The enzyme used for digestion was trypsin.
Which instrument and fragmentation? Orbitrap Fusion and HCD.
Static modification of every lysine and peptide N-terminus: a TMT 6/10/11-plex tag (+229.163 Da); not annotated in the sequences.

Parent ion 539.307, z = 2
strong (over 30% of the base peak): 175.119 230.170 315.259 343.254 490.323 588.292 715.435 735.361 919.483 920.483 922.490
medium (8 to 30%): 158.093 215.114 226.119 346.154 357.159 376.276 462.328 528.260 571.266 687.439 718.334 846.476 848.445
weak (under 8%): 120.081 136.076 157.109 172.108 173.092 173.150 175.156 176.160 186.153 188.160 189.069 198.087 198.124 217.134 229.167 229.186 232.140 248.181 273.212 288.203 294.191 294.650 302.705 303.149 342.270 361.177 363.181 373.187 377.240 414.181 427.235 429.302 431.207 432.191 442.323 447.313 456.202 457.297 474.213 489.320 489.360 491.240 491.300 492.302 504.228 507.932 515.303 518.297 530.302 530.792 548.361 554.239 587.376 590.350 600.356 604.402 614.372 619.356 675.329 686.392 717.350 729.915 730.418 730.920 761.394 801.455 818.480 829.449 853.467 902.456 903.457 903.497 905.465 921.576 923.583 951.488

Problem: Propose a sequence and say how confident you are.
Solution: LFPQMGR
Chance of being right: 99%

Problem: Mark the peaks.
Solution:
120.08 F immonium
157.11 y1-H2O
158.09 y1-NH3
175.12 y1
189.07 int. MG
198.12 int. PQ-CO
215.11 y2-NH3
226.12 int. PQ
230.17 intact tag
232.14 y2
294.65 y5++
315.26 a1
343.25 b1
346.15 y3-NH3
357.16 int. PQM
363.18 y3
373.19 int. FPQ
414.18 int. PQMG
462.33 a2
474.21 y4-NH3
490.32 b2
491.24 y4
504.23 int. FPQM
530.30 p-H2O++
530.79 p-NH3++
571.27 y5-NH3
587.38 b3
588.29 y5
687.44 a4
715.44 b4
718.33 y6-NH3
735.36 y6
818.48 a5
829.45 b5-NH3
846.48 b5
903.50 b6